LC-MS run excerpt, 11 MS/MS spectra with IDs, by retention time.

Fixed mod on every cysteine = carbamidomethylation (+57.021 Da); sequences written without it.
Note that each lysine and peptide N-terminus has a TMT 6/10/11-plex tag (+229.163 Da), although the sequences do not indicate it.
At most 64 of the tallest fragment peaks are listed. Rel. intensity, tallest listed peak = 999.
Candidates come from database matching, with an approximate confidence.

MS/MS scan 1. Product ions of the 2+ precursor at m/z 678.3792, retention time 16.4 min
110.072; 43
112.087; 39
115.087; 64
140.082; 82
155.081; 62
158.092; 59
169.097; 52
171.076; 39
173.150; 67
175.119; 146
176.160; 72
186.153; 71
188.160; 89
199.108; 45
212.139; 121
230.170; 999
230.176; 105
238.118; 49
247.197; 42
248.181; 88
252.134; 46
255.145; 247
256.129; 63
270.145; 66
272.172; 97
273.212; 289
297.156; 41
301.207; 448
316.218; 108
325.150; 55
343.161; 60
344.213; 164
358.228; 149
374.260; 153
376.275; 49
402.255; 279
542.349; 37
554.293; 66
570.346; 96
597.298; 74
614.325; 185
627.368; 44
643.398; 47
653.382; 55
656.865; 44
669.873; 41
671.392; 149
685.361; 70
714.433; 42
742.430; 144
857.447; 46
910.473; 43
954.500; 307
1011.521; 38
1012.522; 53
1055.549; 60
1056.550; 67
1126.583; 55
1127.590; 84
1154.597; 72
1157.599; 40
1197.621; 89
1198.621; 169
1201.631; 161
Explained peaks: [(112.087, "immonium R-17"), (155.081, "internal PG"), (158.092, "y1-17"), (169.097, "internal PA"), (175.119, "y1"), (199.108, "internal TP"), (230.170, "cleaved tag"), (238.118, "internal PGT-18"), (252.134, "internal TPA-18"), (255.145, "y2-17"), (256.129, "internal PGT"), (270.145, "internal TPA"), (272.172, "y2"), (273.212, "a1"), (301.207, "b1"), (343.161, "internal PGTS"), (374.260, "a2"), (402.255, "b2"), (542.349, "a4"), (570.346, "b4"), (597.298, "y6-17"), (614.325, "y6"), (643.398, "a5"), (653.382, "b5-18"), (671.392, "b5"), (685.361, "y7"), (714.433, "a6"), (742.430, "b6"), (857.447, "y9"), (954.500, "y10"), (1055.549, "y11"), (1056.550, "y11+i")]
Proposed peptide: ATPATAPGTSPR
P(correct): 0.99
Calculated monoisotopic mass: 1354.7408 Da; Backbone bonds with an ion: 8 of 11; Protein: Arf-GAP with GTPase, ANK repeat and PH domain-containing protein 3 (AGAP3, Q96P47); Neutral mass: 1354.744 Da

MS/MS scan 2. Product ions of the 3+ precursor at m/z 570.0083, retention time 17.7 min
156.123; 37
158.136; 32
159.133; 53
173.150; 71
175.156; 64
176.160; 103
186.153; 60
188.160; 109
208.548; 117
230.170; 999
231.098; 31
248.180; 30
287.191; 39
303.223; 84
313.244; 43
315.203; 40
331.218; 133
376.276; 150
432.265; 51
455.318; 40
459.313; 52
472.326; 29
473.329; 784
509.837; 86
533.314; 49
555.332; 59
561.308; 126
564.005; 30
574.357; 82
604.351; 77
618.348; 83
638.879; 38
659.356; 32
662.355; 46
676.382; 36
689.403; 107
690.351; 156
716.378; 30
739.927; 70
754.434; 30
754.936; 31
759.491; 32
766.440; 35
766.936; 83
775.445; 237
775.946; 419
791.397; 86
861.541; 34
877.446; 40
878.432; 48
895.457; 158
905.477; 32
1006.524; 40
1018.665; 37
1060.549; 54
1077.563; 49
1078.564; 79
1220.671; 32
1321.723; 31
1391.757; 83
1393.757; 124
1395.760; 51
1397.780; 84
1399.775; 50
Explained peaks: [(230.170, "cleaved tag"), (303.223, "a1"), (331.218, "b1"), (376.276, "y1"), (432.265, "b2"), (455.318, "y2-18"), (459.313, "y4^2"), (473.329, "y2"), (509.837, "y5^2"), (533.314, "a3"), (561.308, "b3"), (564.005, "p-18^3"), (574.357, "y6^2"), (618.348, "b7^2"), (638.879, "y7^2"), (662.355, "a4"), (689.403, "y8^2"), (690.351, "b4"), (791.397, "b5"), (878.432, "b6"), (1018.665, "y5")]
Proposed peptide: TTEETSKPK
P(correct): 0.99
Calculated monoisotopic mass: 1707.0023 Da; Backbone bonds with an ion: 8 of 8; Protein: Calpastatin (CAST, P20810); Neutral mass: 1707.003 Da

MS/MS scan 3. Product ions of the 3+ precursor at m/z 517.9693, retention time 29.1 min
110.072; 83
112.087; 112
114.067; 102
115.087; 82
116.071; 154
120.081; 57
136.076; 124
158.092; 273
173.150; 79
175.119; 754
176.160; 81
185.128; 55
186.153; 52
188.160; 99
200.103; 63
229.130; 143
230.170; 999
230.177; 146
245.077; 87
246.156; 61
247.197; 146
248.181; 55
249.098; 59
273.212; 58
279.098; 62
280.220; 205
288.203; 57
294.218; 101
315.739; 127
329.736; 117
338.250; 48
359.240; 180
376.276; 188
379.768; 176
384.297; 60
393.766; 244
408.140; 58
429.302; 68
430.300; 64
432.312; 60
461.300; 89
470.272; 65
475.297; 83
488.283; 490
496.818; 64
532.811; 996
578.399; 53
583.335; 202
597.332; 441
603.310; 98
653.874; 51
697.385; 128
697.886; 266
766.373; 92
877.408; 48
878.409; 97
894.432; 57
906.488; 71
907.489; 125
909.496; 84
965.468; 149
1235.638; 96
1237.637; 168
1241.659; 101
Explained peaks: [(112.087, "immonium R-17"), (136.076, "immonium Y"), (158.092, "y1-17"), (175.119, "y1"), (230.170, "cleaved tag"), (273.212, "a1"), (288.203, "y2"), (329.736, "b2^2"), (359.240, "y3"), (470.272, "y4-18"), (488.283, "y4"), (532.811, "b5^2"), (597.332, "b6^2"), (877.408, "y7-17"), (894.432, "y7")]
Proposed peptide: AKNYEEALR
P(correct): 0.95
Calculated monoisotopic mass: 1550.8822 Da; Backbone bonds with an ion: 5 of 8; Protein: Vacuolar protein sorting-associated protein 4A (VPS4A, Q9UN37); Neutral mass: 1550.886 Da

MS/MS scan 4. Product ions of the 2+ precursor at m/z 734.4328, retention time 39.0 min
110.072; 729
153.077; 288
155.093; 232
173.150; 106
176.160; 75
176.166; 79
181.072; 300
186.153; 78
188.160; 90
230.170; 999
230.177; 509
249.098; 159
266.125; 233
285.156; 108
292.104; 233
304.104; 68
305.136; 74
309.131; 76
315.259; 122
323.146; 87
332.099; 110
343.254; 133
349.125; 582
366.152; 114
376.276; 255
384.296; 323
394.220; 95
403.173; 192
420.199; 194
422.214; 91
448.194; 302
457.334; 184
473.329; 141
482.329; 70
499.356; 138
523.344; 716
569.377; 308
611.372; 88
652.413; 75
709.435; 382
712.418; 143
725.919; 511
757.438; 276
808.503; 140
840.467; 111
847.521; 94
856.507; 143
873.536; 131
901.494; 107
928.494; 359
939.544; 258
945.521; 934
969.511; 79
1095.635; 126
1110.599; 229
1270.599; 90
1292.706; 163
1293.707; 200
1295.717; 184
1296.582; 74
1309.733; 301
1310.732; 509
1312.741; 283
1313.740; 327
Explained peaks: [(230.170, "cleaved tag"), (315.259, "a1"), (343.254, "b1"), (376.276, "y1"), (482.329, "b2-17"), (499.356, "b2"), (523.344, "y2"), (611.372, "b3-17"), (712.418, "b4-17"), (725.919, "p-17^2"), (840.467, "y5"), (928.494, "b6-17"), (945.521, "b6"), (969.511, "y6")]
Proposed peptide: IRETTDFK
P(correct): 0.99
Calculated monoisotopic mass: 1466.8499 Da; Backbone bonds with an ion: 5 of 7; Protein: Filamin-B (FLNB, O75369); Neutral mass: 1466.851 Da

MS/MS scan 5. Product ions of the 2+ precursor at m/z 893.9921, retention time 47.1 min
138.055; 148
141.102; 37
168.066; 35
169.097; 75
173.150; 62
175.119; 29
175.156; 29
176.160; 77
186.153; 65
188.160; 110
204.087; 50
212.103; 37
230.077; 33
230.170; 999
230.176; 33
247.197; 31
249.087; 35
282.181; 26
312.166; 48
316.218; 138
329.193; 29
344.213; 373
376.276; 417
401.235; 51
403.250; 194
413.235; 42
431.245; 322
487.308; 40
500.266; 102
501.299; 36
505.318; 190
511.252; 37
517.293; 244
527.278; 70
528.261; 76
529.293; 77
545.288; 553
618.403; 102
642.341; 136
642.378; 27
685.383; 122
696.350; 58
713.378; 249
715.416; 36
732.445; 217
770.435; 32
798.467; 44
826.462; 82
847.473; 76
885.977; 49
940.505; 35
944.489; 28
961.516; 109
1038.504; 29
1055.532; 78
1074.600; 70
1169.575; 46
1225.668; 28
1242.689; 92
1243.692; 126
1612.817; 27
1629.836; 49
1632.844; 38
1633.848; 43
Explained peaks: [(141.102, "internal PA-28"), (169.097, "internal PA"), (212.103, "internal NP"), (230.077, "internal ND"), (230.170, "cleaved tag"), (282.181, "internal PAL"), (316.218, "a1"), (344.213, "b1"), (376.276, "y1"), (403.250, "a2"), (413.235, "b2-18"), (431.245, "b2"), (487.308, "y2-18"), (505.318, "y2"), (511.252, "internal PALND"), (517.293, "a3"), (527.278, "b3-18"), (528.261, "b3-17"), (529.293, "y7-17^2"), (545.288, "b3"), (618.403, "y3"), (642.341, "b4"), (685.383, "a5"), (696.350, "b5-17"), (713.378, "b5"), (715.416, "y4-17"), (732.445, "y4"), (798.467, "a6"), (826.462, "b6"), (847.473, "y5"), (940.505, "b7"), (944.489, "y6-17"), (961.516, "y6"), (1038.504, "b8-17"), (1055.532, "b8"), (1074.600, "y7"), (1169.575, "b9"), (1225.668, "y9-17"), (1242.689, "y9"), (1243.692, "y9+i")]
Proposed peptide: NSNPALNDNLEK
P(correct): 0.99
Calculated monoisotopic mass: 1785.9627 Da; Backbone bonds with an ion: 11 of 11; Protein: Chloride intracellular channel protein 1 (CLIC1, O00299); Neutral mass: 1785.970 Da

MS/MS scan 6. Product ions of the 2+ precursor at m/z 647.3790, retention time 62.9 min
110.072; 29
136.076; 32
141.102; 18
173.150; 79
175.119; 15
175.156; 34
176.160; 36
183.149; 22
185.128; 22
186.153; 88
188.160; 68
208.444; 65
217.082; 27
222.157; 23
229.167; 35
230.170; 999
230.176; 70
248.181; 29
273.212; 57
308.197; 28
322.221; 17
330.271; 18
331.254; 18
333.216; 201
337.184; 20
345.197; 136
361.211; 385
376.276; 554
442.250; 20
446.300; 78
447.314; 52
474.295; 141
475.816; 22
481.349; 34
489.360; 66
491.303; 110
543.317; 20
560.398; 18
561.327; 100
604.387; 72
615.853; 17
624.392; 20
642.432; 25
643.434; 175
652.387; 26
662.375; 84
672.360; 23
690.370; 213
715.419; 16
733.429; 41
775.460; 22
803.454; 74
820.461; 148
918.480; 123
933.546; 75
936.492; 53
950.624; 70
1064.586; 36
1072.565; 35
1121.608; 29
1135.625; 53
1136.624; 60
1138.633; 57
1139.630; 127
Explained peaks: [(217.082, "internal SE"), (230.170, "cleaved tag"), (333.216, "a1"), (361.211, "b1"), (376.276, "y1"), (446.300, "a2"), (474.295, "b2"), (491.303, "y2"), (543.317, "b3-18"), (561.327, "b3"), (604.387, "y3"), (662.375, "a4"), (672.360, "b4-18"), (690.370, "b4"), (715.419, "y4-18"), (733.429, "y4"), (775.460, "a5"), (803.454, "b5"), (820.461, "y5"), (918.480, "b6"), (933.546, "y6")]
Proposed peptide: MISEIDK
P(correct): 0.99
Calculated monoisotopic mass: 1292.7416 Da; Backbone bonds with an ion: 6 of 6; Protein: Centrin-2 (CETN2, P41208); Neutral mass: 1292.743 Da

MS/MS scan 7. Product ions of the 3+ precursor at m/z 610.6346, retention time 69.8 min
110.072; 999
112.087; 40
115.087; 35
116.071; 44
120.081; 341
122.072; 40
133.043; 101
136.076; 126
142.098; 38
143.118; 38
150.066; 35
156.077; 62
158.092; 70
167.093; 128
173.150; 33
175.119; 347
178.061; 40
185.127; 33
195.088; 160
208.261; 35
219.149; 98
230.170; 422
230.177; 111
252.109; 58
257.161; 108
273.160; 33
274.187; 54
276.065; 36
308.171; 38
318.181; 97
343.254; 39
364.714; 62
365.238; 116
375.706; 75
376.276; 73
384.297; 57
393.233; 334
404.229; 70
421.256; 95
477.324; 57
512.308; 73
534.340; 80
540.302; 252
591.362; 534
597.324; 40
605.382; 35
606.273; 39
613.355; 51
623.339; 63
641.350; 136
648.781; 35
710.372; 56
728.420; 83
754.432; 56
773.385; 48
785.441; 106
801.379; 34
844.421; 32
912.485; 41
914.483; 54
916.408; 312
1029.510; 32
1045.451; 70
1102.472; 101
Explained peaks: [(110.072, "immonium H"), (112.087, "immonium R-17"), (120.081, "immonium F"), (133.043, "immonium C(cam)"), (136.076, "immonium Y"), (158.092, "y1-17"), (167.093, "internal GH-28"), (175.119, "y1"), (195.088, "internal GH"), (230.170, "cleaved tag"), (252.109, "internal GHG"), (257.161, "y2-17"), (274.187, "y2"), (276.065, "internal CD"), (308.171, "internal HGI"), (318.181, "internal GIF"), (364.714, "y6^2"), (365.238, "a1"), (393.233, "b1"), (404.229, "y3-17"), (421.256, "y3"), (512.308, "a2"), (534.340, "y4"), (540.302, "b2"), (591.362, "y5"), (613.355, "a3"), (623.339, "b3-18"), (641.350, "b3"), (648.781, "b9^2"), (728.420, "y6"), (773.385, "a4"), (785.441, "y7"), (801.379, "b4"), (914.483, "y8"), (916.408, "b5"), (1029.510, "y9"), (1045.451, "b6"), (1102.472, "b7")]
Proposed peptide: YFTCDEGHGIFVR
P(correct): 0.99
Calculated monoisotopic mass: 1828.8769 Da; Backbone bonds with an ion: 12 of 12; Protein: Dynactin subunit 1 (DCTN1, Q14203); Neutral mass: 1828.882 Da

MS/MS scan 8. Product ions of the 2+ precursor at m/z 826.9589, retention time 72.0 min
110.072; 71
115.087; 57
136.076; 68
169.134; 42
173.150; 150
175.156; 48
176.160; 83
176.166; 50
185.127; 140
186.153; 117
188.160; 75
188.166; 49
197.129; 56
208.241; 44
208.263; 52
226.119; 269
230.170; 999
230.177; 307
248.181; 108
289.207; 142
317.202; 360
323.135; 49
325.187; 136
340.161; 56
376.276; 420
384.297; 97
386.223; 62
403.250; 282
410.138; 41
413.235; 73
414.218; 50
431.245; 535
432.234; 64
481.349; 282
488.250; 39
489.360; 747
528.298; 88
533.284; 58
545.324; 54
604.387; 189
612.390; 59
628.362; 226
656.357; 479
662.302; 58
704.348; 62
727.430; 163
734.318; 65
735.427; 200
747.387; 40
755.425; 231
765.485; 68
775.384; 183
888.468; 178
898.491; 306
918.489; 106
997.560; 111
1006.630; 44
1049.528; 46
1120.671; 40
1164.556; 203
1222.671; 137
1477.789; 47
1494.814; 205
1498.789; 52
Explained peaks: [(136.076, "immonium Y"), (226.119, "internal PQ"), (230.170, "cleaved tag"), (289.207, "a1"), (317.202, "b1"), (325.187, "internal PQV"), (340.161, "internal NPQ"), (376.276, "y1"), (403.250, "a2"), (410.138, "internal YMD"), (413.235, "b2-18"), (414.218, "b2-17"), (431.245, "b2"), (488.250, "internal PQVY"), (489.360, "y2"), (528.298, "b3"), (604.387, "y3"), (628.362, "a4"), (656.357, "b4"), (727.430, "a5"), (734.318, "internal PQVYMD"), (735.427, "y4"), (755.425, "b5"), (898.491, "y5"), (918.489, "b6"), (997.560, "y6"), (1049.528, "b7"), (1164.556, "b8"), (1222.671, "y8")]
Proposed peptide: SNPQVYMDIK
P(correct): 0.99
Calculated monoisotopic mass: 1651.9009 Da; Backbone bonds with an ion: 9 of 9; Protein: Peptidyl-prolyl cis-trans isomerase E (PPIE, Q9UNP9); Neutral mass: 1651.903 Da

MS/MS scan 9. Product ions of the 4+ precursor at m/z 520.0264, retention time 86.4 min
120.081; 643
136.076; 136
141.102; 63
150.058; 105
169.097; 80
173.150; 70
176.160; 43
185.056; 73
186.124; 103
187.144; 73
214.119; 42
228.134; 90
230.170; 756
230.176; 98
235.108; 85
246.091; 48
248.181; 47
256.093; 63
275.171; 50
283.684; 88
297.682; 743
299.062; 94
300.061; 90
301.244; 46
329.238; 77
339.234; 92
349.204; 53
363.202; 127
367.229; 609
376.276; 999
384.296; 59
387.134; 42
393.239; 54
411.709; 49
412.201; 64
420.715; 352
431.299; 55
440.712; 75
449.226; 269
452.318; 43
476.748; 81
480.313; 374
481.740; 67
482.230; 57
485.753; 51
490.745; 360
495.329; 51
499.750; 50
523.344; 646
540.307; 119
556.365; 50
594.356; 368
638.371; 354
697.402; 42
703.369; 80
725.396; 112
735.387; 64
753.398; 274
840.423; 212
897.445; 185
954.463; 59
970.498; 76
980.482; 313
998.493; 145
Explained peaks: [(120.081, "immonium F"), (186.124, "internal NV-28"), (214.119, "internal NV"), (228.134, "internal IN"), (230.170, "cleaved tag"), (246.091, "internal NM"), (297.682, "b3^2"), (339.234, "a1"), (363.202, "b4^2"), (367.229, "b1"), (376.276, "y1"), (411.709, "b5-18^2"), (412.201, "b5-17^2"), (420.715, "b5^2"), (440.712, "b6-17^2"), (449.226, "b6^2"), (452.318, "a2"), (480.313, "b2"), (490.745, "b7-18^2"), (499.750, "b7^2"), (523.344, "y2"), (594.356, "b3"), (638.371, "y3"), (697.402, "a4"), (725.396, "b4"), (735.387, "y4-18"), (753.398, "y4"), (840.423, "b5"), (897.445, "b6"), (970.498, "a7"), (980.482, "b7-18"), (998.493, "b7")]
Proposed peptide: HINMDGTINVDDFK
P(correct): 0.99
Calculated monoisotopic mass: 2076.0716 Da; Backbone bonds with an ion: 11 of 13; Protein: U5 small nuclear ribonucleoprotein 200 kDa helicase (SNRNP200, O75643); Neutral mass: 2076.076 Da

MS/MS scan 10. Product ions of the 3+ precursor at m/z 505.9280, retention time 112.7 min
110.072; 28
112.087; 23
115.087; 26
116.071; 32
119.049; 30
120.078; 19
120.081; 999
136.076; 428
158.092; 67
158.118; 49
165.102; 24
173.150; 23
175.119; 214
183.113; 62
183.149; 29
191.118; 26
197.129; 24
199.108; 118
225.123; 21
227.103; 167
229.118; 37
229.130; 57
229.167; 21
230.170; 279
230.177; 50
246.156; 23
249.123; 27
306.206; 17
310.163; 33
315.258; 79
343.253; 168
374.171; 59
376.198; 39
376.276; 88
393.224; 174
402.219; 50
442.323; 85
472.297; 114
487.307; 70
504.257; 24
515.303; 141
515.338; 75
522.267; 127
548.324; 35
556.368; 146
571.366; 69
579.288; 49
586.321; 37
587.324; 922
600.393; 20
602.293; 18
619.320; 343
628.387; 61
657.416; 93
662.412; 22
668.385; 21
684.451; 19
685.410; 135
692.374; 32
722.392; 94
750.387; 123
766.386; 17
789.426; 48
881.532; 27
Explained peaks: [(112.087, "immonium R-17"), (120.081, "immonium F"), (136.076, "immonium Y"), (158.092, "y1-17"), (175.119, "y1"), (199.108, "internal PE-28"), (227.103, "internal PE"), (229.130, "y2-17"), (230.170, "cleaved tag"), (246.156, "y2"), (310.163, "y5^2"), (315.258, "a1"), (343.253, "b1"), (374.171, "internal FPE"), (376.198, "y3-17"), (393.224, "y3"), (472.297, "b2"), (504.257, "y4-18"), (522.267, "y4"), (587.324, "b3"), (602.293, "y5-17"), (619.320, "y5"), (722.392, "a4"), (750.387, "b4"), (766.386, "y6")]
Proposed peptide: IEDYFPEFAR
P(correct): 0.99
Calculated monoisotopic mass: 1514.7608 Da; Backbone bonds with an ion: 9 of 9; Protein: Guanine nucleotide-binding protein G(s) subunit alpha isoforms short (GNAS, P63092); Neutral mass: 1514.762 Da

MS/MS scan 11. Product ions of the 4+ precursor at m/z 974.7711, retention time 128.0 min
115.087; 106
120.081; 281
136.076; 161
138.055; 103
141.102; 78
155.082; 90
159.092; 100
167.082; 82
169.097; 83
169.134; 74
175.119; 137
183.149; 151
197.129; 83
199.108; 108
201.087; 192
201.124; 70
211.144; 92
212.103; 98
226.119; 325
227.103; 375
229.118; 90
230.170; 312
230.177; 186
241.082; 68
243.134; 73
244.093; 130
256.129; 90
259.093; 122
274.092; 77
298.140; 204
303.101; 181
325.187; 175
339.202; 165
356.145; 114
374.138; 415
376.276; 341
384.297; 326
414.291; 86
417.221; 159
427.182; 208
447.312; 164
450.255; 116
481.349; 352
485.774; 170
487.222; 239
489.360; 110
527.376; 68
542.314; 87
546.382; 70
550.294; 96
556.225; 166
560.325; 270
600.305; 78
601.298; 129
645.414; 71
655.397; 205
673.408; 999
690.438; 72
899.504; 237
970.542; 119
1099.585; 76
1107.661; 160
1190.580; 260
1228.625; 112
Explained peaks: [(120.081, "immonium F"), (175.119, "y1"), (226.119, "internal APG"), (230.170, "cleaved tag"), (256.129, "internal PGT"), (298.140, "internal PEA"), (339.202, "internal PIQ"), (417.221, "y3"), (427.182, "internal PEAE"), (542.314, "b4-18"), (556.225, "internal PEAEE"), (560.325, "b4"), (601.298, "internal PIQFD"), (645.414, "a5"), (655.397, "b5-18"), (673.408, "b5"), (899.504, "b7"), (970.542, "b8"), (1099.585, "b9"), (1190.580, "y10"), (1228.625, "b10")]
Proposed peptide: ATASLPEAEELIAPGTPIQFDIVLPATEFLDQNR
P(correct): 0.90
Calculated monoisotopic mass: 3895.0458 Da; Backbone bonds with an ion: 9 of 33; Protein: DCC-interacting protein 13-beta (APPL2, Q8NEU8); Neutral mass: 3895.055 Da

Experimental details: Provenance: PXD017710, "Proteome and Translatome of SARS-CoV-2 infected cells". The origin of the sample is Homo sapiens. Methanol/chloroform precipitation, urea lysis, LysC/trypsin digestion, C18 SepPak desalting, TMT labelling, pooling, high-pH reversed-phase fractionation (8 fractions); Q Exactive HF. Conditions of this sample: run type: fraction series; material: cells; fraction: 4. Digested with trypsin. Acquisition: HCD on Q Exactive HF.